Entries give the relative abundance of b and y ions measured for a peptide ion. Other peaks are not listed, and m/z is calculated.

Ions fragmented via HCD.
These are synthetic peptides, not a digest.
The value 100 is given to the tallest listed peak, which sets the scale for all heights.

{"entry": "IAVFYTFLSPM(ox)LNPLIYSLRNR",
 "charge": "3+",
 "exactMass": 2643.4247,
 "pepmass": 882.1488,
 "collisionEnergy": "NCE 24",
 "masses": [185.128,284.197,431.265,566.335,594.329,695.376,801.943,842.445,845.459,902.001,975.535,1026.059,1107.591],
 "heights": [45,35,10,7,5,9,67,14,100,56,37,49,29],
 "ann": ["b2","b3","b4","y9(2+)","b5","b6","y13(2+)","b7","y14(2+)","y15(2+)","y16(2+)","y17(2+)","y18(2+)"]}

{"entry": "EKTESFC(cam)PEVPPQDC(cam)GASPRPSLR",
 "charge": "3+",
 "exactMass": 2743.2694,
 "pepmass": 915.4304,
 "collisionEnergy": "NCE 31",
 "masses": [175.119,258.145,359.193,472.288,550.785,575.267,720.854,722.336,769.381,818.915,883.436,931.963,1011.978,1085.512,1100.563,1129.028,1193.549,1207.530,1244.073],
 "heights": [17,12,7,14,30,5,12,6,100,17,13,84,31,16,14,18,15,9,19],
 "ann": ["y1","b2","b3","y4","y10(2+)","b5","y13(2+)","b6","y14(2+)","y15(2+)","y16(2+)","y17(2+)","y18(2+)","y19(2+)","y10","y20(2+)","y21(2+)","b10","y22(2+)"]}

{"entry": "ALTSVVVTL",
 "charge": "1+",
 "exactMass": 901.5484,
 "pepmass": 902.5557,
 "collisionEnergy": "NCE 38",
 "masses": [185.128,233.150,286.176,373.208,472.277,571.345],
 "heights": [100,28,88,17,23,11],
 "ann": ["b2","y2","b3","b4","b5","b6"]}

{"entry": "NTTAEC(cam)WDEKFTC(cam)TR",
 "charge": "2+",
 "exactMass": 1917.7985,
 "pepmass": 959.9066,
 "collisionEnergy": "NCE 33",
 "masses": [175.119,216.098,276.167,388.183,436.197,517.225,537.245,684.313,701.798,766.319,801.837,812.408,852.361,902.885,941.451,1056.478,1242.557,1402.588,1531.630,1602.667],
 "heights": [14,63,10,9,17,10,68,78,40,15,10,63,51,17,100,83,67,65,17,12],
 "ann": ["y1","b2","y2","b4","y3","b5","y4","y5","y10(2+)","y11(2+)","y12(2+)","y6","y13(2+)","y14(2+)","y7","y8","y9","y10","y11","y12"]}

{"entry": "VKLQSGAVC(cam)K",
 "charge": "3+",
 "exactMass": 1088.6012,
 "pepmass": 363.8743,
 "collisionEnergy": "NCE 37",
 "masses": [147.113,203.610,228.171,239.128,307.143,341.255,406.212,477.249,534.270,613.367,621.302,684.404,749.361,862.445],
 "heights": [20,1,8,1,100,4,25,8,11,1,7,1,1,2],
 "ann": ["y1","y3(2+)","b2","y4(2+)","y2","b3","y3","y4","y5","b6","y6","b7","y7","y8"]}

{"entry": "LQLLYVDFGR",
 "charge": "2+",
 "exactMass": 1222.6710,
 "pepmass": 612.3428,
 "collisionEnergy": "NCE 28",
 "masses": [175.119,232.140,242.150,355.234,379.209,435.229,468.318,494.236,555.801,593.304,631.381,756.367,869.452,982.536],
 "heights": [5,3,100,43,15,2,8,16,3,29,3,75,52,89],
 "ann": ["y1","y2","b2","b3","y3","y7(2+)","b4","y4","y9(2+)","y5","b5","y6","y7","y8"]}